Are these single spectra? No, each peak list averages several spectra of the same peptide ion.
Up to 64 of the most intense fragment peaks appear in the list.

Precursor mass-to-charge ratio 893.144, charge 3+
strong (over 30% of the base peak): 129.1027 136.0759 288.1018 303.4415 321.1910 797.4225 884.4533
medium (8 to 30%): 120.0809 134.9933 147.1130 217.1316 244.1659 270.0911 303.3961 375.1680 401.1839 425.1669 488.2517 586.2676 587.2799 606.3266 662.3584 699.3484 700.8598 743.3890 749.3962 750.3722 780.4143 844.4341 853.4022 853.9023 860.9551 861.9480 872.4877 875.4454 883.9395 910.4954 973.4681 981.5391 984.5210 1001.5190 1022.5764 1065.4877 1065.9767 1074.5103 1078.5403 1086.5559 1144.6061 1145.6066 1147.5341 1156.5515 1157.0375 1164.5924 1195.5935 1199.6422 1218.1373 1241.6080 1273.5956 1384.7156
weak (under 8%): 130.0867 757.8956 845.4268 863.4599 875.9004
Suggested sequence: LN(deam)PLGVPSRMNIGQILETHLGM(ox)AAK 0.70; else LNPLGVPSRMN(deam)IGQILETHLGM(ox)AAK 0.20
Protein: DNA-directed RNA polymerase subunit beta (rpoB, P0A8V2)
Position in protein: 1098-1122
Identified fragments (first sequence): {"y1-H2O": 129.1027, "y1-NH3": 130.0867, "y1": 147.1130, "y6": 606.3266, "y7": 743.3890, "y14^2": 749.3962, "y15-H2O^2": 797.4225, "y8": 844.4341, "y8 M+1": 845.4268, "y9": 973.4681, "y18-H2O^2": 984.5210, "y10": 1086.5559, "y11": 1199.6422, "y13": 1384.7156}

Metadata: The sample was obtained from Escherichia coli. These are HCD spectra.